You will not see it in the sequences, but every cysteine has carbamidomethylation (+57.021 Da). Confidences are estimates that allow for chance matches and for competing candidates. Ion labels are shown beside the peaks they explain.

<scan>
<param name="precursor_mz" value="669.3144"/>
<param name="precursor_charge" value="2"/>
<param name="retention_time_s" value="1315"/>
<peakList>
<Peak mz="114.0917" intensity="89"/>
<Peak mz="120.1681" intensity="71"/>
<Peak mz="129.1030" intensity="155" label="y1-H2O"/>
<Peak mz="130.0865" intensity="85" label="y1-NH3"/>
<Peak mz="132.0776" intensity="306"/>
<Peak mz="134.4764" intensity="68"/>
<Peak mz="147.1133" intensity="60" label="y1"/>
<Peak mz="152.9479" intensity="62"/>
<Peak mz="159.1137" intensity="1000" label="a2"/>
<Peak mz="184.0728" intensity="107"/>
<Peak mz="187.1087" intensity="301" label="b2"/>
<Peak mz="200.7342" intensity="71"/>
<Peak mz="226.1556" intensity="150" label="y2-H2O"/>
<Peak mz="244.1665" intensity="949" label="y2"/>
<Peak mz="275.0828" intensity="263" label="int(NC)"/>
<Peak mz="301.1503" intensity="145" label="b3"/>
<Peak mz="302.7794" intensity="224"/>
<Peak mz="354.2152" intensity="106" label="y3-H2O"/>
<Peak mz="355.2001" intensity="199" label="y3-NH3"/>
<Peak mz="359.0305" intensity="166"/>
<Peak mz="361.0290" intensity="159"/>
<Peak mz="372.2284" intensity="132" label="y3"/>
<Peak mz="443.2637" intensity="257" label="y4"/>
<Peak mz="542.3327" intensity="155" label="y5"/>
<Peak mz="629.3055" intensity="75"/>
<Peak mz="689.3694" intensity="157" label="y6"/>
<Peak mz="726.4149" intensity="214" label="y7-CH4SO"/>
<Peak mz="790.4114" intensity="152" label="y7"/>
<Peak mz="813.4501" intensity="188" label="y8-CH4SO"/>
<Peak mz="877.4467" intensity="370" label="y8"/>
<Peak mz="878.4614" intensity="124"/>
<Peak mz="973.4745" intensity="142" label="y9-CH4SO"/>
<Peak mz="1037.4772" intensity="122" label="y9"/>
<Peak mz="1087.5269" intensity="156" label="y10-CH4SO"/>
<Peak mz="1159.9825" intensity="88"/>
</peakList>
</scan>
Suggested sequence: SVNCSTM(ox)VAQPK
Probability correct: 0.99
Share of listed intensity explained: 77%
Protein match: Septin (Septin7, A2VCW8)
Neutral mass: 1336.614 Da
Order taken from the database: S1-V2

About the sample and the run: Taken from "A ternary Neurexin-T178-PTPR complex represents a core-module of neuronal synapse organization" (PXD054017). Species in the dataset: Mus musculus and Rattus norvegicus. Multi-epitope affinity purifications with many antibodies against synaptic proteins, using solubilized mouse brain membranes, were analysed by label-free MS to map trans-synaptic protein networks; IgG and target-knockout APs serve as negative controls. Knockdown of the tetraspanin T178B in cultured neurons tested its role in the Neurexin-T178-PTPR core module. Protease used: trypsin. Fragmentation by HCD.